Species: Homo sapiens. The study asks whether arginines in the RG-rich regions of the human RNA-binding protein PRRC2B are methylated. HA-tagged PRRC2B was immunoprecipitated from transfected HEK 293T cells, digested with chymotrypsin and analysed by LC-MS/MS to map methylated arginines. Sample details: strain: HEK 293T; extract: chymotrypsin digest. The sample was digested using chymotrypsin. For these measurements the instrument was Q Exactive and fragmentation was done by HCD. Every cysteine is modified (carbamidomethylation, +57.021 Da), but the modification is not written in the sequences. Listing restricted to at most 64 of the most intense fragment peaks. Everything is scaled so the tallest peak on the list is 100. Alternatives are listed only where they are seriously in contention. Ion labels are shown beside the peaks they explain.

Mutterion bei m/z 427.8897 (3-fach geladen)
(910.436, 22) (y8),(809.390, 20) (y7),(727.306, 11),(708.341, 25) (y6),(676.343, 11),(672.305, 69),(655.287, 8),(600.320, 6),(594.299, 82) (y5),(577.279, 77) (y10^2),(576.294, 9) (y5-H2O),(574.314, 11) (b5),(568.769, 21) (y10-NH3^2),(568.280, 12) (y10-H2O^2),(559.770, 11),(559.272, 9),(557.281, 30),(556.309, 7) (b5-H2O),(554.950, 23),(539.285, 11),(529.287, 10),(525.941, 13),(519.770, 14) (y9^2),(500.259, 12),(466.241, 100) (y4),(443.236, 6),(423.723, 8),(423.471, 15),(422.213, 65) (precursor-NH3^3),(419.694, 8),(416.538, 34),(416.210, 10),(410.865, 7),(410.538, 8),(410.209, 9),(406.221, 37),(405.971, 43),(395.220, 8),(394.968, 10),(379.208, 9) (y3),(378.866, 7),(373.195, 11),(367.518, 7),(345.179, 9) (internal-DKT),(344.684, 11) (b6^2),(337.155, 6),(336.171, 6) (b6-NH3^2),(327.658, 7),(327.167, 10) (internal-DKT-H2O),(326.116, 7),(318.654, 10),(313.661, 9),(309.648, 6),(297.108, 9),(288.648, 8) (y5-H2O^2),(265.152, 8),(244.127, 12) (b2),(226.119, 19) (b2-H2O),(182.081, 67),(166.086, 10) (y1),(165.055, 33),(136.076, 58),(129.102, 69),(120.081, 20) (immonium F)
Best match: KDKTTNQSRGF
Estimated probability: 0.99
Theoretical neutral mass: 1280.6473 Da | Mass error: -0.0 ppm | Intensity explained: 44% | Source protein: DAZ-associated protein 1 (DAZAP1, Q96EP5) | Protein positions: 43-53 | Taxon: Homo sapiens | Termini: one end was not made by the enzyme | Order not shown by the fragments: R9-G10